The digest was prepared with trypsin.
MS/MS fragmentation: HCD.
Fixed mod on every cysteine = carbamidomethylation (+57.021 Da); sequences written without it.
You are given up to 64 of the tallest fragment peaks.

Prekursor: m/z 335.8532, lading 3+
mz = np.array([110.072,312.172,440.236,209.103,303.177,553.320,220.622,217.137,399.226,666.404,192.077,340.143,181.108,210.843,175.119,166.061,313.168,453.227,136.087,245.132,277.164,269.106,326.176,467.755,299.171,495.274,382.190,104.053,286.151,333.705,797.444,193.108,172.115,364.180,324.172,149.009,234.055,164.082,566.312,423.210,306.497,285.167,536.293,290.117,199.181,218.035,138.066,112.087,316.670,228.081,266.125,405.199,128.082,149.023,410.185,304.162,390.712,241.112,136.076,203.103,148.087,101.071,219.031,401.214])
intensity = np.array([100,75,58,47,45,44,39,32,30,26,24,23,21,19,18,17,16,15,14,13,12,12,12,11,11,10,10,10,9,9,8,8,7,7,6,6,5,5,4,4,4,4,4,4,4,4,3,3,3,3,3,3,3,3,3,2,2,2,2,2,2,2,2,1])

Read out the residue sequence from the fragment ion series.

With a charge of 3+, the precursor at m/z 335.8532 amounts to 1004.538 Da as a neutral molecule.

y ions, from the C-terminus, starting at water plus a proton (19.018):
y1 175.119: +156.101 = R
y2 303.177: +128.058 = Q
y3 440.236: +137.059 = H
y4 553.320: +113.084 = L/I
y5 666.404: +113.084 = L/I
y6 797.444: +131.040 = M
Last y -> MH+ (whole peptide): 208.10 = a gap that fits A + H (order open)

Starting from a proton (1.007), the b series reads from the N-terminus:
b2 209.103: +208.096 = a gap that fits A + H (order open)
b3 340.143: +131.040 = M
b4 453.227: +113.084 = L/I
b5 566.312: +113.085 = L/I
Delta mass, final b ion to full peptide (MH+ minus water): 421.22 = a stretch of undetermined residues

Partial sequence: [208.096 Da]MLLHQR. Each L may be isoleucine.

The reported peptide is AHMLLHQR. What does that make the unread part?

Gap 208.096 -> AH (208.096)
Whole peptide: calculated 1004.534 Da, measured 1004.538.

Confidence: high, 99%
Peak assignments: immonium Q = 101.071, immonium M = 104.053, immonium H = 110.072, immonium R-NH3 = 112.087, y1+ = 175.119, a2+ = 181.108, b2+ = 209.103, ML-CO internal = 217.137, y3++ = 220.622, HM-CO internal = 241.112, ML internal = 245.132, HQ internal = 266.125, HM internal = 269.106, y4++ = 277.164, y2-H2O+ = 285.167, y2-NH3+ = 286.151, y2+ = 303.177, y7+++ = 312.172, y5++ = 333.705, b3+ = 340.143, HML internal = 382.190, y6-NH3++ = 390.712, y6++ = 399.226, y3-NH3+ = 423.210, y3+ = 440.236, b4+ = 453.227, y7++ = 467.755, HMLL internal = 495.274, y4-NH3+ = 536.293, y4+ = 553.320, b5+ = 566.312, y5+ = 666.404, y6+ = 797.444